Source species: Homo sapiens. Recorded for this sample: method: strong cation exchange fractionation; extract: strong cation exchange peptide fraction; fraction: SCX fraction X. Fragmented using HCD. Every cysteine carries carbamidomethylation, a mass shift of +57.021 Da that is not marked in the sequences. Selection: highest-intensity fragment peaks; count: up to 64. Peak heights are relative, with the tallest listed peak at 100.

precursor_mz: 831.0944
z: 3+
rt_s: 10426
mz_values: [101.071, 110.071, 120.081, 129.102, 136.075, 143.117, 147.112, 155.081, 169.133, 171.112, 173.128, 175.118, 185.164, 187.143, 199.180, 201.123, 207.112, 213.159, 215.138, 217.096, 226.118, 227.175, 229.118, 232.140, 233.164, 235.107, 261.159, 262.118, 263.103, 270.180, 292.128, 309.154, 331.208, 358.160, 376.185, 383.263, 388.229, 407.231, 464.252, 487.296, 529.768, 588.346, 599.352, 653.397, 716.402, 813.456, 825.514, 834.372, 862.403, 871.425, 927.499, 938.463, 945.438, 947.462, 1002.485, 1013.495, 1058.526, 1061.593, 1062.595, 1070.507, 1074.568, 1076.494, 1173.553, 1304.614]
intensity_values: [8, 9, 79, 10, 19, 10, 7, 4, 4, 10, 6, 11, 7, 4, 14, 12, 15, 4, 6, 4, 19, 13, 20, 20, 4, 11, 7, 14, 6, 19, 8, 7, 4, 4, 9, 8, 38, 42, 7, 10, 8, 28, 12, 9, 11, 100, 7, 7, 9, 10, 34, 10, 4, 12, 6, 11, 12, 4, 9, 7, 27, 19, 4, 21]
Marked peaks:
| m/z | ion |
|---|---|
| 175.118 | y1 +R |
| 232.140 | y2 +G |
| 331.208 | y3 +V |
| 388.229 | y4 +G |
| 487.296 | y5 +V |
| 588.346 | y6 +T |
| 716.402 | y7 +Q |
| 813.456 | y8 +P |
| 407.231 | y8++ |
| 927.499 | y9 +N |
| 464.252 | y9++ |
| 1074.568 | y10 +F |
| 235.107 | b2 +AY |
| 292.128 | b3 +G |
| 834.372 | b8 |
| 947.462 | b9 +L |
| 1076.494 | b10 +E |
| 1304.614 | b12 +ID |
| 217.096 | b2-H2O |
| 207.112 | a2 |
| 155.081 | int GP |
| 173.128 | int TV-CO |
| 201.123 | int TV |
| 226.118 | int PQ |
| 229.118 | int ID |
| 233.164 | int FL-CO |
| 261.159 | int FL |
| 262.118 | int NF |
| 358.160 | int EID |
| 376.185 | int DIF |
| 101.071 | immonium Q |
| 120.081 | immonium F |
| 136.075 | immonium Y |
Top hit: AYGPPSNFLEIDIFNPQTVGVGR [99%]
Modifications: none; Chemical formula: C114H171N29O34; Theoretical neutral mass: 2490.2543 Da; Error: +2.8 ppm; Backbone bonds with an ion: 16 of 22; Organism: Homo sapiens; Neutral mass: 2490.261 Da; Residues the ladder does not order: A1-Y2, P4-F8, I11-D12